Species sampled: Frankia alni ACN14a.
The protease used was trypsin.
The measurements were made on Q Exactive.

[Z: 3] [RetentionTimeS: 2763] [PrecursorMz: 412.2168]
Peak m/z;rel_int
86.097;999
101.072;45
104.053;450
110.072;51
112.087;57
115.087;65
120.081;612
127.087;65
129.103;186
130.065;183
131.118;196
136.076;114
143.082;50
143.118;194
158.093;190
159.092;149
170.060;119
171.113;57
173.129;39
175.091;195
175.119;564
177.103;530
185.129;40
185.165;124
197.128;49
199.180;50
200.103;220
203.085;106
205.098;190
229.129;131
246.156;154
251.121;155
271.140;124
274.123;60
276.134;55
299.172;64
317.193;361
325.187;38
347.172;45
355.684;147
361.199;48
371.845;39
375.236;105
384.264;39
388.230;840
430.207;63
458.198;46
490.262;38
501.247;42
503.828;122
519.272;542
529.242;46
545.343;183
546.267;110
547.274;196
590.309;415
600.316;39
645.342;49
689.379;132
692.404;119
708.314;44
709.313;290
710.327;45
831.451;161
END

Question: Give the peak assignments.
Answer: 388.23: y4 | 120.08: F immonium | 175.12: y1 | 519.27: y5 | 177.10: a2 | 104.05: M immonium | 590.31: y6 | 317.19: y3 | 200.10: int(AQ) | 175.09: int(AM-28) | 143.12: int(AV-28) | 205.10: b2 | 158.09: y1-17 | 831.45: y9 | 246.16: y2 | 689.38: y7 | 229.13: y2-17 | 271.14: int(AQA) | 546.27: b6 | 203.09: int(AM) | 115.09: int(AA-28) | 274.12: int(AMA) | 112.09: R-17 immonium | 171.11: int(AV) | 276.13: b3 | 143.08: int(AA) | 645.34: b7 | 529.24: b6-17 | 347.17: int(FAQ) | 101.07: Q immonium

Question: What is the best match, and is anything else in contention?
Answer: GFAQAAVAMAAAR
Probability: 99%

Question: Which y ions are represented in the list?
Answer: y1, y2, y3, y4, y5, y6, y7 and y9.

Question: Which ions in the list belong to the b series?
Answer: b2, b3, b6 and b7.

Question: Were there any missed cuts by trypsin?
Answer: Zero missed sites.